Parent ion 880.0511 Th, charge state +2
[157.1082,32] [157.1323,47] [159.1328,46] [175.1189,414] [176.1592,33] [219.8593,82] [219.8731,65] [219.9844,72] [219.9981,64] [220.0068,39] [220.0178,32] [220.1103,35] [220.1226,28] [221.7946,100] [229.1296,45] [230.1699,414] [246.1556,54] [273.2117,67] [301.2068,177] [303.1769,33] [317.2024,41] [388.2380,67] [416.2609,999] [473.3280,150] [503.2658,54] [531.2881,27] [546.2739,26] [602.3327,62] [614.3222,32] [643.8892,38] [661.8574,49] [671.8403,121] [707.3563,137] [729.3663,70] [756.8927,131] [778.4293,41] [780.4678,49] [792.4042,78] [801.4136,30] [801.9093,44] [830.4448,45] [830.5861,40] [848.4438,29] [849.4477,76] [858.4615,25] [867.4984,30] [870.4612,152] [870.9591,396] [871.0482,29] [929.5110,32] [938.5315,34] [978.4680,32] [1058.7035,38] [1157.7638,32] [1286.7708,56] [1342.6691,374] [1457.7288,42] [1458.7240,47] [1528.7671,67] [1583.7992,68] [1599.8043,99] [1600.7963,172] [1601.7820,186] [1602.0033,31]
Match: (+229.16)-SGEVVEVK(+229.16)PK(+229.16)
Match confidence: probable
PTMs: a TMT 6/10/11-plex tag on the N-terminus, a TMT 6/10/11-plex tag on K8 and a TMT 6/10/11-plex tag on K10; Mass error: +1.0 ppm; Intensity explained: 16%; Backbone bonds with an ion: 7 of 9; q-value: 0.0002; Measured neutral mass: 1758.088 Da; Order not fixed by the main ion series: G2-E3, P9-K10
Interpreted peaks:
  230.1699 intact tag
  317.2024 b1+
  473.3280 y2+
  503.2658 b3+
  602.3327 b4+
  643.8892 b8++
  830.4448 b6+
  830.5861 y3+
  871.0482 prec-H2O++
  929.5110 b7+
  1058.7035 y5+
  1157.7638 y6+
  1286.7708 b8+

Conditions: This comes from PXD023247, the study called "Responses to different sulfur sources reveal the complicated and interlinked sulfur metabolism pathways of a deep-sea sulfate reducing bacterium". Material from Oceanidesulfovibrio marinus was analysed. Experimental condition: run type: fraction series; strain: CS1; material: cells. Peptides were produced with trypsin as the protease. These are HCD spectra acquired on Q Exactive Plus.